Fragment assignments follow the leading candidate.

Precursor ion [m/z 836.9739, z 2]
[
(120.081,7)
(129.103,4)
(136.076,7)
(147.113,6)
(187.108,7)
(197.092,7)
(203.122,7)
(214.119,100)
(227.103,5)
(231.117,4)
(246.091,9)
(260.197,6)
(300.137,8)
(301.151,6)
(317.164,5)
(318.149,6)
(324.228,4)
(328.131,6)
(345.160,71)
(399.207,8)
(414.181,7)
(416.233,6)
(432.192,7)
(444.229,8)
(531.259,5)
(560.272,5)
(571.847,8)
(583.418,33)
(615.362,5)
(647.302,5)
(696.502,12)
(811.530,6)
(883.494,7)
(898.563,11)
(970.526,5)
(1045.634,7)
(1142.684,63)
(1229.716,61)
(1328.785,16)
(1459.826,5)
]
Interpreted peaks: 147.113 [y1], 260.197 [y2], 583.418 [y5], 696.502 [y6], 811.530 [y7], 898.563 [y8], 1045.634 [y9], 1142.684 [y10], 571.847 [y10^2], 1229.716 [y11], 615.362 [y11^2], 1328.785 [y12], 1459.826 [y13], 214.119 [b2], 345.160 [b3], 444.229 [b4], 531.259 [b5], 129.103 [y1-H2O], 197.092 [b2-NH3], 328.131 [b3-NH3], 317.164 [a3], 416.233 [a4], 187.108 [int VS], 203.122 [int MV-CO], 231.117 [int MV], 246.091 [int NM], 300.137 [int MVS-H2O], 318.149 [int MVS], 324.228 [int LPL], 432.192 [int NMVS], 560.272 [int PFSDL], 120.081 [imm(F)]
Peptide: VNMVSPFSDLPLLLK (confidence 99%)
Chemical formula: C78H129N17O21S
Backbone bonds with an ion: 11 of 14
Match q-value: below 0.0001
From protein: Fimbria/pilus periplasmic chaperone (GPY51_08600, A0A6L9JM24)
Residues: 197-211
Residues the ladder does not order: V1-N2, P11-L13

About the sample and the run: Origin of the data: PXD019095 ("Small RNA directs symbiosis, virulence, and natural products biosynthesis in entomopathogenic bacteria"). The sample was prepared from Photorhabdus laumondii. The peptides result from digestion with trypsin. The spectra were recorded on Q Exactive.